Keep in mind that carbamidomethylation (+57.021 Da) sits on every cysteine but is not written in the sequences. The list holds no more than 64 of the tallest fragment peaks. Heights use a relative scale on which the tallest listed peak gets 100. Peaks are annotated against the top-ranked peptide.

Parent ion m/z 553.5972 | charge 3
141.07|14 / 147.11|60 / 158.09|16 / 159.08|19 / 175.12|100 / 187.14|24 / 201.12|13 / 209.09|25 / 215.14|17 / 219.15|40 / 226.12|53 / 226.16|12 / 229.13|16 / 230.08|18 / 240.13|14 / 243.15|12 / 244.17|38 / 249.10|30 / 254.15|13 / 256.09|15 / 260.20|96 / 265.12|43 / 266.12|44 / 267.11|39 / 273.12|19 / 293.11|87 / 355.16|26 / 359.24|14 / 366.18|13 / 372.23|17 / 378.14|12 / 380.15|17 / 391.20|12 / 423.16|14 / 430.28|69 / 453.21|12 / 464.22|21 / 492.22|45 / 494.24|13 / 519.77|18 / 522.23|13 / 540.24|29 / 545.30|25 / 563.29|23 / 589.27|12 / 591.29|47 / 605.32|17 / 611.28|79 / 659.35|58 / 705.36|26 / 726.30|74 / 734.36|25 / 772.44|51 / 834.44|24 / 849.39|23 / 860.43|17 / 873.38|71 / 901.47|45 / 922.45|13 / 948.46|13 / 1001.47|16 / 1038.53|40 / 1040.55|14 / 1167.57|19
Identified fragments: {"175.12": "y1", "453.21": "y3", "540.24": "y4", "611.28": "y5", "726.30": "y6", "873.38": "y7", "1001.47": "y8", "159.08": "b2", "158.09": "y1-NH3", "273.12": "y2-NH3", "522.23": "y4-H2O", "141.07": "b2-H2O", "254.15": "b3-H2O", "244.17": "a3", "391.20": "int(KFD)"}
Rank 1: GTLTNGNKFDASYDR 0.99
Mods: none
Error: +0.1 ppm
Bond coverage: 8 of 14
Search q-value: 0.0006
Organism: Madurella mycetomatis
Precursor neutral mass: 1657.770 Da
Probable co-eluting peptide: VFNKEHELNDALAR (3+), giving y3 359.24, y4 430.28, y5 545.30, y6 659.35, y7 772.44, y8 901.47, y9 1038.53, y10 1167.57

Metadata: The sample material stems from Madurella mycetomatis. Conditions of this sample: strain: MM55; material: mycelia; treatment: iron limitation; time: 7 days; medium: iron-deplete yeast nitrogen base with glucose and glutamine, pH 6.5; extract: SDS lysate, FASP tryptic digest. The peptides result from digestion with trypsin. The measurements used Q Exactive as the mass spectrometer and HCD for fragmentation.